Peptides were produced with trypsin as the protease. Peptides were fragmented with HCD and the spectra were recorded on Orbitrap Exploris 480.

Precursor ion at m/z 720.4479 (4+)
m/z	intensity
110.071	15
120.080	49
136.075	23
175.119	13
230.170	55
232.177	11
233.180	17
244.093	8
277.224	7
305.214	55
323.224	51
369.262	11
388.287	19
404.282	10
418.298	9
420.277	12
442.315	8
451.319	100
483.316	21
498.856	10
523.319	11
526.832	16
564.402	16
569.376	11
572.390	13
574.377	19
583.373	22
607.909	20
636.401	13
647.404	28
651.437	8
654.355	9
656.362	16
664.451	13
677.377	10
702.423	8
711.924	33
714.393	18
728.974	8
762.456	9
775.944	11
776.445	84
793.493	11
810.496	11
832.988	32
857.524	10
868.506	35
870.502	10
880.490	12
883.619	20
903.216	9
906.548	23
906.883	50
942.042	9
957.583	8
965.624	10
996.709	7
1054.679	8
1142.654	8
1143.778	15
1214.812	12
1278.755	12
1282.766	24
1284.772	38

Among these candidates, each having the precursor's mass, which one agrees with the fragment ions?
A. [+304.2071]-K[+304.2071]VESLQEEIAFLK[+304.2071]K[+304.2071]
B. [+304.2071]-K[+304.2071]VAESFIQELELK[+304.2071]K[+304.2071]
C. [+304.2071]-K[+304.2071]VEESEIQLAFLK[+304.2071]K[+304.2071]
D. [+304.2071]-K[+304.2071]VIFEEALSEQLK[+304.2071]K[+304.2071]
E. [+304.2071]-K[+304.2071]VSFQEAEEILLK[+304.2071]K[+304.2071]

(A)

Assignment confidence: firm, 99%
Labelled peaks: 451.319: y1, 776.445: b8++, 305.214: intact tag, 120.080: immonium F, 868.506: b10++, 711.924: b7++, 832.988: b9++, 647.404: b6++, 583.373: b5++, 483.316: b3++, 607.909: y5++, 883.619: y2, 526.832: b4++, 1143.778: y4, 664.451: y6++, 572.390: y4++, 1214.812: y5, 793.493: y8++, 369.262: b1++, 857.524: y9++, 498.856: y3++, 965.624: b3, 942.042: b11++, 442.315: y2++, 728.974: y7++, 957.583: y11++, 996.709: y3